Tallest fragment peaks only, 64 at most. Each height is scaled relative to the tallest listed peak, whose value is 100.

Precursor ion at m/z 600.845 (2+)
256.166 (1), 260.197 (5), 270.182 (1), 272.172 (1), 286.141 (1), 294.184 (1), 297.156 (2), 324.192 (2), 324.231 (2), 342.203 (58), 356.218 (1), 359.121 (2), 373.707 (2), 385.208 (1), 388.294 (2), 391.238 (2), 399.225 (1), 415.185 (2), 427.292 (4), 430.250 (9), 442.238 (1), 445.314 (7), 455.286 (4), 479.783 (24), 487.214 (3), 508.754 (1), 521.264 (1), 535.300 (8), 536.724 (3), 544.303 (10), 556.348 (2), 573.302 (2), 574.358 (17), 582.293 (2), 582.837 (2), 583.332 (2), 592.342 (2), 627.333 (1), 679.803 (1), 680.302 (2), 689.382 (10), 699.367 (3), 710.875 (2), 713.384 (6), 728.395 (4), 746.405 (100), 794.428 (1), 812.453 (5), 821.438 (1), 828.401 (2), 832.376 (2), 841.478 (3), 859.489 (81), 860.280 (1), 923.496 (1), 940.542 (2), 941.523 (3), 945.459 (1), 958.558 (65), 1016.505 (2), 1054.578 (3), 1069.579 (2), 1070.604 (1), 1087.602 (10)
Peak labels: 260.197 y(2)+, 388.294 y(3)+, 445.314 y(4)+, 574.358 y(5)+, 689.382 y(6)+, 746.405 y(7)+, 373.707 y(7)++, 859.489 y(8)+, 430.250 y(8)++, 958.558 y(9)+, 479.783 y(9)++, 1087.602 y(10)+, 544.303 y(10)++, 342.203 b(3)+, 455.286 b(4)+, 627.333 b(6)+, 1054.578 b(10)+, 556.348 y(5)-H2O+, 728.395 y(7)-H2O+, 841.478 y(8)-H2O+, 940.542 y(9)-H2O+, 941.523 y(9)-NH3+, 535.300 y(10)-H2O++, 324.192 b(3)-H2O+, 427.292 a(4)+, 270.182 int VLG, 286.141 int LGD, 359.121 int GDEG, 385.208 int VLGD, 399.225 int EVLG, 415.185 int LGDE
Leading candidate: LEVLGDEGKLK
Estimated probability: 99%
Modifications: none
Monoisotopic mass: 1199.6762 Da
Bond coverage: 10 of 10
Protein: Uncharacterized protein (MXAN_0742, Q1DEB5)
Organism: Myxococcus xanthus
Measured neutral mass: 1199.675 Da
Order not shown by the fragments: none

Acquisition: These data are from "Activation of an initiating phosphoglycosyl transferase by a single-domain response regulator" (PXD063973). Taxon: Myxococcus xanthus DK 1622. The proteins had been digested by trypsin. Acquisition details: instrument Orbitrap Exploris 480, fragmentation HCD.